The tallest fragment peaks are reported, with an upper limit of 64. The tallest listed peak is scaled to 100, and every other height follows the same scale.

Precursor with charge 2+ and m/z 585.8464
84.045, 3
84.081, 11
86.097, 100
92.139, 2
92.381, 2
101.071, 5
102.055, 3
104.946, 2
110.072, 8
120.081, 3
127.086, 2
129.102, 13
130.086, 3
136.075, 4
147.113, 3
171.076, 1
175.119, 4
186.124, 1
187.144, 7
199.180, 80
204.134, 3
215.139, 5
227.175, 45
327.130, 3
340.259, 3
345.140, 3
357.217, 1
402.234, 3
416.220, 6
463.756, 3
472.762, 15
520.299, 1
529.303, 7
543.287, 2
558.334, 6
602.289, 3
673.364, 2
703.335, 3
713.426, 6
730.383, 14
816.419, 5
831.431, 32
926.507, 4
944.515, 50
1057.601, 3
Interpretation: IILTGDRPTGK
Match confidence: very high, 99%
Also possible: none
Modifications: none
Calculated monoisotopic mass: 1169.6768 Da
Mass error: +1.2 ppm
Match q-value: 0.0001
What each peak is:
84.045, 3 (?)
84.081, 11 (Imm-K-NH3)
86.097, 100 (Imm-L/I)
92.139, 2 (?)
92.381, 2 (?)
101.071, 5 (?)
102.055, 3 (?)
104.946, 2 (?)
110.072, 8 (?)
120.081, 3 (?)
127.086, 2 (?)
129.102, 13 (y1-H2O)
130.086, 3 (y1-NH3)
136.075, 4 (?)
147.113, 3 (y1)
171.076, 1 (?)
175.119, 4 (?)
186.124, 1 (y2-H2O)
187.144, 7 (internal-LT-CO)
199.180, 80 (a2)
204.134, 3 (y2)
215.139, 5 (internal-LT)
227.175, 45 (b2)
327.130, 3 (?)
340.259, 3 (b3)
345.140, 3 (?)
357.217, 1 (?)
402.234, 3 (y4)
416.220, 6 (y8++)
463.756, 3 (y9-H2O++)
472.762, 15 (y9++)
520.299, 1 (y10-H2O++)
529.303, 7 (y10++)
543.287, 2 (?)
558.334, 6 (y5)
602.289, 3 (?)
673.364, 2 (y6)
703.335, 3 (?)
713.426, 6 (?)
730.383, 14 (y7)
816.419, 5 (?)
831.431, 32 (y8)
926.507, 4 (y9-H2O)
944.515, 50 (y9)
1057.601, 3 (y10)

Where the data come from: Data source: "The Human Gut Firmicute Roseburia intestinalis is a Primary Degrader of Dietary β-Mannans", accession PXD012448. The sample was sourced from Roseburia intestinalis L1-82. The sample: strain: L1-82; genome: PRJNA30005; medium: YCFA with 0.5% glucose; time: mid-exponential phase. The peptides result from digestion with trypsin. Acquisition details: instrument Q Exactive, fragmentation HCD.